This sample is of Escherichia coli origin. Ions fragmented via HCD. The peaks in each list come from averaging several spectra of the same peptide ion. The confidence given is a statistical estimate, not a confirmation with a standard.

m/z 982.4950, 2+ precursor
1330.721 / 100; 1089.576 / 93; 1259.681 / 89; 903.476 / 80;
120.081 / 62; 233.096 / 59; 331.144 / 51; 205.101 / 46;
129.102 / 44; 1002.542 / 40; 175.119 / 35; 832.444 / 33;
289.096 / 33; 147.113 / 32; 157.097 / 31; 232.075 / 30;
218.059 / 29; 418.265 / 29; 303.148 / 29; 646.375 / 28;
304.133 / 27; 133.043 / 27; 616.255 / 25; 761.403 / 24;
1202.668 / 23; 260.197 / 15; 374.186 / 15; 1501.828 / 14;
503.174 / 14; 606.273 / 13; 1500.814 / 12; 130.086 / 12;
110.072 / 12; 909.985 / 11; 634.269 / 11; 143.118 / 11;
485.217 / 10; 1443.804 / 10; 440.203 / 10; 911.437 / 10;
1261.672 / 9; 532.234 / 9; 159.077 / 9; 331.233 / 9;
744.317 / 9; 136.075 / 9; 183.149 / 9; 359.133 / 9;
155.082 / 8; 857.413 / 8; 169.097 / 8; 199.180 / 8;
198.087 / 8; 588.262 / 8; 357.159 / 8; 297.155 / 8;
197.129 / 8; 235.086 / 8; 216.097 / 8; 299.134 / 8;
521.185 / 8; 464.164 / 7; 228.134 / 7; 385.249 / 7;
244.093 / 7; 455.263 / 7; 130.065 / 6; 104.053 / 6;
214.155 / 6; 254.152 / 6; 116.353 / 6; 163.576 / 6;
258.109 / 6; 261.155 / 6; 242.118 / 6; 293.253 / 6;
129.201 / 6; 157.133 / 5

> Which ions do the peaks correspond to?
147.113 y1, 260.197 y2, 331.233 y3, 418.265 y4, 646.375 y6, 761.403 y7, 832.444 y8, 903.476 y9, 1002.542 y10, 1089.576 y11, 1202.668 y12, 1259.681 y13, 1330.721 y14, 1443.804 y15, 1500.814 y16, 233.096 b2, 304.133 b3, 464.164 b4, 521.185 b5, 634.269 b6, 129.102 y1-H2O, 130.086 y1-NH3, 503.174 b5-H2O, 616.255 b6-H2O, 744.317 b8-H2O, 205.101 a2, 606.273 a6, 159.077 internal SA, 218.059 internal C(cam)G, 232.075 internal AC(cam), 258.109 internal AAD, 289.096 internal AC(cam)G, 331.144 internal C(cam)GI, 385.249 internal LSAI, 104.053 M immonium, 133.043 C(cam) immonium, 1501.828 y16 M+1

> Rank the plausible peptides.
TMAC(cam)GIAGLSVAADS(fo)LSAIK, probability 95%